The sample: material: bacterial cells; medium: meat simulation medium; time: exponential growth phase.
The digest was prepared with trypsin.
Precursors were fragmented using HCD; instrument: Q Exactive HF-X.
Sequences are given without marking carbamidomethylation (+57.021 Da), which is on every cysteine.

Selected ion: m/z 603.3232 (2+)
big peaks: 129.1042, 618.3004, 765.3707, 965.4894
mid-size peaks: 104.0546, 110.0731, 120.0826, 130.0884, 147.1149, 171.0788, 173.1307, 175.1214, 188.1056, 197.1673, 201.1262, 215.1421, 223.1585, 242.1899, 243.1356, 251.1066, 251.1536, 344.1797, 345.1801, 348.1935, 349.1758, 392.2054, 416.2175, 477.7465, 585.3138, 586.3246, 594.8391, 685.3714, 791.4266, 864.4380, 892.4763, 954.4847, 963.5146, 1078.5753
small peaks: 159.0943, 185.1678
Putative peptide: ELATSEIISDK
Conf.: 0.99
Mods: none; Chemical formula: C51H88N12O21; Calculated monoisotopic mass: 1204.6187 Da; Precursor error: +10.9 ppm; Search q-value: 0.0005; Order not fixed by the main ion series: E1-L2, S5-I8, S9-D10
Labelled peaks: y1-H2O at 129.1042, y1-NH3 at 130.0884, y1 at 147.1149, a2 at 215.1421, b2 at 243.1356, y3 at 349.1758, y7 at 791.4266, y8 at 892.4763, y9 at 963.5146
Probably co-isolated: KLTVFPENMK, 2+, precursor 603.84. Ions: b2 at 242.1899, y3 at 392.2054, y5 at 618.3004, y6 at 765.3707, y7 at 864.4380, y8 at 965.4894, y9 at 1078.5753